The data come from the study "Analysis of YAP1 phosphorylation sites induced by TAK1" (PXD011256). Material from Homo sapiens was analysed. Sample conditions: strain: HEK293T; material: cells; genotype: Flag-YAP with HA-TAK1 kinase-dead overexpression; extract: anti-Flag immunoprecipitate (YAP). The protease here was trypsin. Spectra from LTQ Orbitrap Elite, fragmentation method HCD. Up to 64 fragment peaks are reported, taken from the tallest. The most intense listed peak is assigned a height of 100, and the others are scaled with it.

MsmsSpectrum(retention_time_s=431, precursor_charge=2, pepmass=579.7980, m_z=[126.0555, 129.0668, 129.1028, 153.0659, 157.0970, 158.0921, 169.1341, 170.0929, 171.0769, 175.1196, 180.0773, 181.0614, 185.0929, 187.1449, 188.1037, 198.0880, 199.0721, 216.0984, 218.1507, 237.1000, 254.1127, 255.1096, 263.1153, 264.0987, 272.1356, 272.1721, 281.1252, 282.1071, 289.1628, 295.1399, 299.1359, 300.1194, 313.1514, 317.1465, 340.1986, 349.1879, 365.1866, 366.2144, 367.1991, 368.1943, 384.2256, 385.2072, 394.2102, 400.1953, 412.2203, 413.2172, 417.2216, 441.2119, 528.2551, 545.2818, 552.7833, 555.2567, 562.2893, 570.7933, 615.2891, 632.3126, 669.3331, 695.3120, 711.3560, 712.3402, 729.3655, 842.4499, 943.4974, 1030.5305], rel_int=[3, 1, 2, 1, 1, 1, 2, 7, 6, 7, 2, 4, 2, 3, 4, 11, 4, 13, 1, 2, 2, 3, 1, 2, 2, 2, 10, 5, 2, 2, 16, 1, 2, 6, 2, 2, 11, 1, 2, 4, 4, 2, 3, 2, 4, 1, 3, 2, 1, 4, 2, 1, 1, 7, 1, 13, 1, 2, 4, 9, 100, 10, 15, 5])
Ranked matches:
1) QSTLPSQQNR - 99%
PTMs: none
Formula: C46H79N17O18
Monoisotopic mass: 1157.5789 Da
Precursor mass error: +2.2 ppm
Share of listed intensity explained: 76%
Backbone bonds with an ion: 9 of 9
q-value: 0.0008
From protein: Transcriptional coactivator YAP1 (YAP1, P46937)
Species: Homo sapiens
Measured neutral mass: 1157.581 Da
Specificity: one end was not made by the enzyme
Order taken from the database: none
Ions assigned:
157.0970	internal PS-CO
158.0921	y1-NH3
175.1196	y1
185.0929	internal PS
188.1037	a2
198.0880	b2-H2O
199.0721	b2-NH3
216.0984	b2
272.1356	y2-NH3
289.1628	y2
295.1399	internal PSQ-H2O
299.1359	b3-H2O
300.1194	b3-NH3
313.1514	internal PSQ
317.1465	b3
365.1866	y6 2+
400.1953	y3-NH3
412.2203	b4-H2O
413.2172	y7-NH3 2+
417.2216	y3
441.2119	internal PSQQ
528.2551	y4-NH3
545.2818	y4
555.2567	internal PSQQN
570.7933	precursor-H2O 2+
615.2891	y5-NH3
632.3126	y5
711.3560	y6-H2O
712.3402	y6-NH3
729.3655	y6
842.4499	y7
943.4974	y8
1030.5305	y9